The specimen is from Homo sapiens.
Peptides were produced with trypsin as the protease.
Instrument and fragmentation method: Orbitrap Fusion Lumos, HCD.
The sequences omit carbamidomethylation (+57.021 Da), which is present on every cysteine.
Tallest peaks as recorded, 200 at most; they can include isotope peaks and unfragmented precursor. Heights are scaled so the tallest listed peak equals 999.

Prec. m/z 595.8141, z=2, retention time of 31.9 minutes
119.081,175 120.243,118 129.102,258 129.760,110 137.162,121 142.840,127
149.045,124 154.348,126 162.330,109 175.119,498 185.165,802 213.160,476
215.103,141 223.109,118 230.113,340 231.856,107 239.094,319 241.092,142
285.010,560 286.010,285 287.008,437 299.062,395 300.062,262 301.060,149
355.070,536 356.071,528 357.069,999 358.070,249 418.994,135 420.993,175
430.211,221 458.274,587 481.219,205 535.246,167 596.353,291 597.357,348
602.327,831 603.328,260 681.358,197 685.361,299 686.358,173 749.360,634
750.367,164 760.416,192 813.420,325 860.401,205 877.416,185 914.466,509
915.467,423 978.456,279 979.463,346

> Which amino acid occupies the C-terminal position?
R (arginine).

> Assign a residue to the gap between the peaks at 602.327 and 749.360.
Gap of 147.033 observed, consistent with residue mass 147.035 for methionine (M) with oxidation.

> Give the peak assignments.
mz,ion
175.119,y1 +R
458.274,y4 +PSV
602.327,y6 +GS
749.360,y7 +M(+15.99)
877.416,y8 +Q
978.456,y9 +T
213.160,b2 +VL
685.361,y7-CH4SO
813.420,y8-CH4SO
860.401,y8-NH3
430.211,y8-H2O^2+
914.466,y9-CH4SO
481.219,y9-NH3^2+
185.165,a2
603.328,y6 isotope
750.367,y7 isotope
915.467,y9-CH4SO isotope

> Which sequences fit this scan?
  VLTQM(+15.99)GSPSVR (high, 99%)